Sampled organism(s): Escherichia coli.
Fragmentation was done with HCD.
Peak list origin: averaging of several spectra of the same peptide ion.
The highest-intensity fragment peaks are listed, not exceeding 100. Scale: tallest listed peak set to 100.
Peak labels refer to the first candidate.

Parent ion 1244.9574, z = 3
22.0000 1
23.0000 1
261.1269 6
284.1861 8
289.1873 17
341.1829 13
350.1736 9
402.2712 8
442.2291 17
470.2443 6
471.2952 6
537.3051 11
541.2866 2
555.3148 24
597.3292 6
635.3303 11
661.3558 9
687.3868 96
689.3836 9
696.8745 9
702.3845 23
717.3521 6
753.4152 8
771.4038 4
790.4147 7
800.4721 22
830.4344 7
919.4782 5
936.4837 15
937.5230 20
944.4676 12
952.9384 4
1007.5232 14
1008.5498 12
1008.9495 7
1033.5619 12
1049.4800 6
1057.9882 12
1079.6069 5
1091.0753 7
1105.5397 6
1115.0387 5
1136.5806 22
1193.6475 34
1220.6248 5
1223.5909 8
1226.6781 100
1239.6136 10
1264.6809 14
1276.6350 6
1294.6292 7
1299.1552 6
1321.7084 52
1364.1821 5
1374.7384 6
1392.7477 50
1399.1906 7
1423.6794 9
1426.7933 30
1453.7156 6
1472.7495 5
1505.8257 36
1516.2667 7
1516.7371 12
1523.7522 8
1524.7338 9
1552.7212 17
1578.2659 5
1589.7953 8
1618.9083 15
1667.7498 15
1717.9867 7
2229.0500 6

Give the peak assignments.
- y3, 289.1873
- internal-PDK, 341.1829
- y4, 402.2712
- b4, 442.2291
- internal-PGMIA, 470.2443
- b5-H2O, 537.3051
- internal-PGMIAA, 541.2866
- b5, 555.3148
- y13++, 597.3292
- y15++, 661.3558
- y7, 687.3868
- y16++, 696.8745
- b6, 702.3845
- y17++, 753.4152
- b7-H2O, 771.4038
- y8, 800.4721
- b8, 936.4837
- y9, 937.5230
- b9, 1007.5232
- y22++, 1033.5619
- b19-NH3++, 1049.4800
- b19++, 1057.9882
- y11, 1079.6069
- y23++, 1091.0753
- b10, 1136.5806
- y13, 1193.6475
- b11, 1223.5909
- y14, 1264.6809
- b12-H2O, 1276.6350
- b12, 1294.6292
- y15, 1321.7084
- y16, 1392.7477
- y29++, 1399.1906
- b13, 1423.6794
- y30++, 1472.7495
- y17, 1505.8257
- y31++, 1516.2667
- b30++, 1523.7522
- a14, 1524.7338
- b14, 1552.7212
- y32++, 1589.7953
- y18, 1618.9083
- b15, 1667.7498
- y19, 1717.9867

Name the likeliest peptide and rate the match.
TPDKLFSFAESAEEN[+0.9840]GYQVIIAGAGGAAHLPGMIAAK
Confidence in the match: 99%

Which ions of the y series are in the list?
y3, y4, y7, y8, y9, y11, y13, y14, y15, y16, y17, y18, y19, y22, y23, y29, y30, y31 and y32.